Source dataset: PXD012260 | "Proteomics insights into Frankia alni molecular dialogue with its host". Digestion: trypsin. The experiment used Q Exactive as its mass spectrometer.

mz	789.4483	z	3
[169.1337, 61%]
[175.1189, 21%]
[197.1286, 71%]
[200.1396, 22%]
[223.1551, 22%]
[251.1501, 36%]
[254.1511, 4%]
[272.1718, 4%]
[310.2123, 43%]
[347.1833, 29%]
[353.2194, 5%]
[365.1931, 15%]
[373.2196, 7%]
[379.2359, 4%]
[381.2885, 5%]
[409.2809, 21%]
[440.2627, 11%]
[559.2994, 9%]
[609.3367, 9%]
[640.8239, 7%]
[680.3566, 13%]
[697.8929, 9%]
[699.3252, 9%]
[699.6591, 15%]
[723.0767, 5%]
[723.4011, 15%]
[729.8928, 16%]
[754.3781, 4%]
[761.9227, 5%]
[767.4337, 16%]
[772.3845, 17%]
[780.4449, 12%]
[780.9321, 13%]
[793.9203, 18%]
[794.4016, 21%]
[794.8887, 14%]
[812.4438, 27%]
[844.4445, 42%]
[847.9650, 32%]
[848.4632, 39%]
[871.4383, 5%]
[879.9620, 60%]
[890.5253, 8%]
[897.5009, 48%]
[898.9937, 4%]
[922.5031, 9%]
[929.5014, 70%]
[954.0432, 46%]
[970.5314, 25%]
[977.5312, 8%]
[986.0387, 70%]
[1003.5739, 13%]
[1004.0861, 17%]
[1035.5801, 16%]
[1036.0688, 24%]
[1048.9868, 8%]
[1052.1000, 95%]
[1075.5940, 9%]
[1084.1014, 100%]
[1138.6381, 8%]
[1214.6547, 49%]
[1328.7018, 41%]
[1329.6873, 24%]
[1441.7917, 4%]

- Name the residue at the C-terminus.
  That is arginine (R).

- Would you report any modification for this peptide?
  Yes. Modification entry: oxidation on M14.

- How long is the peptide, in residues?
  The peptide has 22 residues.

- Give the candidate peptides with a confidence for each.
  AKPVIVATQVLESM(+15.99)VSAPRPTR
Confidence: 99%

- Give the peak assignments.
  175.1189,y1
200.1396,b2
310.2123,internal PVI
373.2196,y3
379.2359,b4-NH3
409.2809,internal PVIV
680.3566,y12++
697.8929,y13-CH4SO++
729.8928,y13++
761.9227,y14-CH4SO++
793.9203,y14++
812.4438,y15-CH4SO++
844.4445,y15++
847.9650,y16-CH4SO++
848.4632,y16-CH4SO++ M+1
879.9620,y16++
897.5009,y17-CH4SO++
929.5014,y17++
954.0432,y18-CH4SO++
977.5312,y18-NH3++
986.0387,y18++
1003.5739,y19-CH4SO++
1035.5801,y19++
1052.1000,y20-CH4SO++
1075.5940,y20-NH3++
1084.1014,y20++
Likely co-fragmented peptide: HLNPFPANTGEILR (2+), giving b2 251.1501, b3 365.1931, y9 970.5314, y11 1214.6547, y12 1328.7018